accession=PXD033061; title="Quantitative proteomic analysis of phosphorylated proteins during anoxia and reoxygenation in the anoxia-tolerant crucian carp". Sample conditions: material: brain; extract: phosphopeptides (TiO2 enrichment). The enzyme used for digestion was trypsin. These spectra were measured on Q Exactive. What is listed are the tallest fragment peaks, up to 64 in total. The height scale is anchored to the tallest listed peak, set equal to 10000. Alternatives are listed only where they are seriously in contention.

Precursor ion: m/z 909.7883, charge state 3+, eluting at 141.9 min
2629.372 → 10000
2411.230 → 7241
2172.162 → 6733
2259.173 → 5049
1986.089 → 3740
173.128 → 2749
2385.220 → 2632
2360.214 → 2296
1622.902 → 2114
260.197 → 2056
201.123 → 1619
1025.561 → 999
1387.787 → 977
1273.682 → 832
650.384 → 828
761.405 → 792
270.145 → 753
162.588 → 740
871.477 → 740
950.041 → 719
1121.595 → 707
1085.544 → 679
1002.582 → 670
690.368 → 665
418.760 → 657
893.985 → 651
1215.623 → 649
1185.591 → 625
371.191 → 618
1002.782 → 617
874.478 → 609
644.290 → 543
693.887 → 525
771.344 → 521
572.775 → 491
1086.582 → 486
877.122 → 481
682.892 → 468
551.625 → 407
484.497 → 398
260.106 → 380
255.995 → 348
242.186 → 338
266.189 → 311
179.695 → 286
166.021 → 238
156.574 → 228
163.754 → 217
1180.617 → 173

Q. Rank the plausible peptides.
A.
1. SLS[+79.9663]TSGESLYHVLGVDKLATVDDIK [fairly high]

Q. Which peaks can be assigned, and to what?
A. 173.128 a2, 201.123 b2, 242.186 y2-H2O, 260.197 y2, 270.145 b3-H3PO4, 371.191 b4-H3PO4, 572.775 b11-H3PO4²⁺, 644.290 b7-H3PO4, 690.368 y6, 693.887 y13²⁺, 761.405 y7, 874.478 y8, 877.122 p-H3PO4³⁺, 950.041 y17²⁺, 1002.582 y9, 1086.582 y20²⁺, 1121.595 y21-NH3²⁺, 1180.617 y22²⁺, 1185.591 b23-H3PO4²⁺, 1273.682 y12, 1622.902 y15, 1986.089 y18, 2172.162 y20, 2259.173 y21, 2360.214 y22

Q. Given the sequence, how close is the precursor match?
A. From the calculated m/z, 909.7878, an error of +0.6 ppm follows.

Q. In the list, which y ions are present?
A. y2, y6, y7, y8, y9, y12, y13, y15, y17, y18, y20, y21 and y22.